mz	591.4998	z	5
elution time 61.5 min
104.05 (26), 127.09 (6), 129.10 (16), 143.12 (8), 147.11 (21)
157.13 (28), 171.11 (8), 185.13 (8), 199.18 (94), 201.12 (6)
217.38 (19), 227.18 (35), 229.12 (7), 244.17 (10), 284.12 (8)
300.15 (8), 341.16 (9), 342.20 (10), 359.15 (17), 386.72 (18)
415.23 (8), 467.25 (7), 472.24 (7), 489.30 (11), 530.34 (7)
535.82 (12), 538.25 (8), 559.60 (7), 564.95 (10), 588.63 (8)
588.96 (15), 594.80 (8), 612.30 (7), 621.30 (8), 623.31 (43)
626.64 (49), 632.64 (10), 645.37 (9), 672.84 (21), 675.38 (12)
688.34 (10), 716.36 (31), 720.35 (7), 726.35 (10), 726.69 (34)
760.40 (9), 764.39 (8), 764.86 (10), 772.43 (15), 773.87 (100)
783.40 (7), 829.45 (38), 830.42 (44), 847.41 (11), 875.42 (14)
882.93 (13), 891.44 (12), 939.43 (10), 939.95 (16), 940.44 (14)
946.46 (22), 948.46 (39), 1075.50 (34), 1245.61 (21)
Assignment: (pyro)-QQSNEHLRRQFASQANM(ox)VGPWIQTK
Confidence: 90%
Chemical formula: C127H197N41O39S; Bond coverage: 8 of 24; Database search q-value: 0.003; Protein match: Alpha-actinin-4 (Actn4, P57780); Protein positions: 645-669; Protein's organism: Mus musculus; Precursor neutral mass: 2952.463 Da; Residues the ladder does not order: Q1-Q14, M17-V18, I22-T24
Peak labels:
y7	829.45
immonium M	104.05
y1	147.11
y6++	386.72
b16++	939.95
y1-H2O	129.10
y6	772.43
b15+++	588.96
b15++	882.93
y5	675.38
y4	489.30
b14++	847.41
y7++	415.23

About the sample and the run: The sample was prepared from Mus musculus. Recorded for this sample: strain: C57BL/10J; extract: SDS lysate, MED FASP LysC and trypsin digest. Protease for the digest: trypsin. Fragmentation: HCD; instrument: Q Exactive HF.